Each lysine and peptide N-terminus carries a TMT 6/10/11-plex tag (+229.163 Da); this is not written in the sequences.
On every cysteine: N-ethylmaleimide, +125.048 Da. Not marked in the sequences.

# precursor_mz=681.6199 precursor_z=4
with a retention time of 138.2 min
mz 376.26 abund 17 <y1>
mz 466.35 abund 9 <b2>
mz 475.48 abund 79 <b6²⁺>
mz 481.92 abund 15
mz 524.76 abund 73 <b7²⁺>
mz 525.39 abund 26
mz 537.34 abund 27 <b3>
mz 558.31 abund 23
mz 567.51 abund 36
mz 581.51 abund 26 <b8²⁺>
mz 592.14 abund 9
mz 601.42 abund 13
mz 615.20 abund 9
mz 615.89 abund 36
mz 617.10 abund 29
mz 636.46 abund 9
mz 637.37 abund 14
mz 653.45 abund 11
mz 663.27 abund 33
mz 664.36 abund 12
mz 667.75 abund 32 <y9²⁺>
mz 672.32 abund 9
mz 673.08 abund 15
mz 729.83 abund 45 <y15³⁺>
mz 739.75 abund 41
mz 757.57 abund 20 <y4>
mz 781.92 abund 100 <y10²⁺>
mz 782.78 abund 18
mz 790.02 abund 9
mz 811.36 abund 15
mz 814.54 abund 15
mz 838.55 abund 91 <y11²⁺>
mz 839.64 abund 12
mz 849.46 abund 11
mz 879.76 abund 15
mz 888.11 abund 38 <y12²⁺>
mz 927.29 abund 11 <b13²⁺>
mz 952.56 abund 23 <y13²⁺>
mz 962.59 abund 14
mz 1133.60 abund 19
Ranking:
1) VHAPWEVLCTYAEIMHIK [very strong]
Mods: only the fixed ones
Chemical formula: C121[13C]8H197N27[15N]2O31S2
Mass error: +4.6 ppm
Intensity explained: 56%
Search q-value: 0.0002
Source protein: Anoctamin-6 (Ano6, Q6P9J9)
Protein positions: 128-145
Precursor neutral mass: 2722.450 Da

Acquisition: In terms of species, the sample is from Mus musculus. Tissue homogenized with TCEP and iodoacetamide or NEM alkylation, LysC/trypsin digestion, C18 SPE; nanoLC C18 180 min gradient, data-dependent MS/MS on Orbitrap (Fusion/Velos), some experiments with TMT SPS-MS3 quantitation. The enzyme used for digestion was trypsin. Instrument = LTQ Orbitrap Velos; fragmentation = CID. Fragments were measured at unit resolution, so match them within 0.5 m/z.